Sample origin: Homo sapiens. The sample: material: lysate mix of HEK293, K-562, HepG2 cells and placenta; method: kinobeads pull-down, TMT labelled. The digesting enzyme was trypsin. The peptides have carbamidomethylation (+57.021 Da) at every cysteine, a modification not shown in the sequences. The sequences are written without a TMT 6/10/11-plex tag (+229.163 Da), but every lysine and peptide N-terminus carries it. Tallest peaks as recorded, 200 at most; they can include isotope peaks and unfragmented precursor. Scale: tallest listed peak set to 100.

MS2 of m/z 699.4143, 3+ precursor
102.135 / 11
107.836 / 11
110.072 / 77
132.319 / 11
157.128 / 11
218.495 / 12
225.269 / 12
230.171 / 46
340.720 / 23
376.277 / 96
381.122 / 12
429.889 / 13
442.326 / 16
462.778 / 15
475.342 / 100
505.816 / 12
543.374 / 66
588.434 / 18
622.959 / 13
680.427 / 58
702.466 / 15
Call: LVTHLMGADLNNIVK, very high
Modified residues: only the fixed ones
Calculated monoisotopic mass: 2095.2229 Da
Explained intensity: 82%
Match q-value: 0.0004
From protein: Mitogen-activated protein kinase 14 (MAPK14, Q16539)
Protein's organism: Homo sapiens
Measured neutral mass: 2095.221 Da
Identified fragments:
110.07 immonium H
230.17 intact tag
340.72 b4^2+
376.28 y1
442.33 b2
462.78 b6^2+
475.34 y2
543.37 b3
588.43 y3
680.43 b4
702.47 y4